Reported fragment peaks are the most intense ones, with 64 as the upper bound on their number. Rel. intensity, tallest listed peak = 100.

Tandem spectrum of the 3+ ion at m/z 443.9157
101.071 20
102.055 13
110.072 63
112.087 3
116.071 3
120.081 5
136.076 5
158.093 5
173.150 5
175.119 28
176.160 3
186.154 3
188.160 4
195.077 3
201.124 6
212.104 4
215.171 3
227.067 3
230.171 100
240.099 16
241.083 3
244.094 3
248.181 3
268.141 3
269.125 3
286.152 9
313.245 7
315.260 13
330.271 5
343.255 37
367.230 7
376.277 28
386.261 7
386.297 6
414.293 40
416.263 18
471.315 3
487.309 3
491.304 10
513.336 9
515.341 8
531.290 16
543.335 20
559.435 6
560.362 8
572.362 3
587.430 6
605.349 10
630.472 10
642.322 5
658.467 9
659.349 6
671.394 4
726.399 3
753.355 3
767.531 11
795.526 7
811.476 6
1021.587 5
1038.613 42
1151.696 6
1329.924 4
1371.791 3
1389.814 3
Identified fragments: {"175.119": "y1", "416.263": "y3", "531.290": "y4", "659.349": "y5", "343.255": "b1", "414.293": "b2", "543.335": "b3", "671.394": "b4", "158.093": "y1-NH3", "286.152": "y2-NH3", "642.322": "y5-NH3", "315.260": "a1", "386.297": "a2", "515.341": "a3", "101.071": "imm(Q)", "102.055": "imm(E)", "112.087": "imm(R-NH3)", "230.171": "whole tag"}
Proposed peptide: [TMT6plex]-LAEQQDLQR [high]
Chemical formula: C53[13C]4H97N16[15N]O19
Monoisotopic mass: 1328.7251 Da
Error: +0.1 ppm
Bond coverage: 7 of 8
Protein match: Nesprin-2 (SYNE2, Q8WXH0)
Residues: 6063-6071
Observed mass: 1328.725 Da
Residues whose order the peaks leave open: L7-Q8

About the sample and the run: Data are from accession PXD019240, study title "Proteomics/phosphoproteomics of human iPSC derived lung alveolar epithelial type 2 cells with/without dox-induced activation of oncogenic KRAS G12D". Source species: Homo sapiens. The sample: strain: iPSC line with NKX2-1 GFP and SFTPC tdTomato reporters; material: iPSC-derived alveolar epithelial type 2 cells; genotype: doxycycline-inducible KRAS G12D in AAVS1; extract: whole proteome; tmt mix: doxycycline vs vehicle. enzyme=trypsin. The data come from Q Exactive HF-X. Fragments with a clear isotope pattern were recalculated as singly charged ions.